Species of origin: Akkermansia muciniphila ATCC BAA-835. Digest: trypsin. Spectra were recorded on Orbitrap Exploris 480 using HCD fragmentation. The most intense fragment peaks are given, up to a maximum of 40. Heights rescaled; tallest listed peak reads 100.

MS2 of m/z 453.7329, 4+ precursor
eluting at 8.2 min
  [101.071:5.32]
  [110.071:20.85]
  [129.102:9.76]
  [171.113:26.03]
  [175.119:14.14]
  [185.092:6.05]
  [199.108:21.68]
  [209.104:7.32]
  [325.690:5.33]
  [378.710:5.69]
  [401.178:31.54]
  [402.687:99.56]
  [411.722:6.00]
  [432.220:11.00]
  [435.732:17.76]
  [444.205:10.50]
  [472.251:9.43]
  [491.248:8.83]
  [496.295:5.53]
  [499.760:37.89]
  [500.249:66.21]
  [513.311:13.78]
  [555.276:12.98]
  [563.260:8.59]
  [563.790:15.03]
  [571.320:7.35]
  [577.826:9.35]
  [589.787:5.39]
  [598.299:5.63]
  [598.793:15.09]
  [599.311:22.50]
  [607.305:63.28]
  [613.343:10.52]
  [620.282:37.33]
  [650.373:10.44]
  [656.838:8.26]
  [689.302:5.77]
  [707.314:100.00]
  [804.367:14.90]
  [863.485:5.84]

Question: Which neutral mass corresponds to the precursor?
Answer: 1810.902 Da = 4 × (m/z − 1.00728).

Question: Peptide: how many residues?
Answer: Peptide length = 16 residues.

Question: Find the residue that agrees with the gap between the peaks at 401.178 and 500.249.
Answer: Taking the difference yields 99.071, in agreement with valine (V), residue mass 99.068.

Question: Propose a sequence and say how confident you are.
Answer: RDEVVSQQNSRPSGPR [almost certain, 99%]

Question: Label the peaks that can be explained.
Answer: 500.249: b4, 607.305: y11 2+, 499.760: y9 2+, 401.178: b3, 599.311: b5, 435.732: y8 2+, 598.793: y11-NH3 2+, 563.790: y10 2+, 175.119: y1, 555.276: y10-NH3 2+, 472.251: a4, 491.248: y9-NH3 2+, 656.838: y12 2+, 571.320: a5, 185.092: internal-PS, 378.710: y7 2+, 598.299: y11-H2O 2+, 101.071: imm(Q)
Probable second peptide in the scan: TPSGMQER [z=2] - 199.108: b2, 432.220: y3, 563.260: y4, 620.282: y5, 707.314: y6, 804.367: y7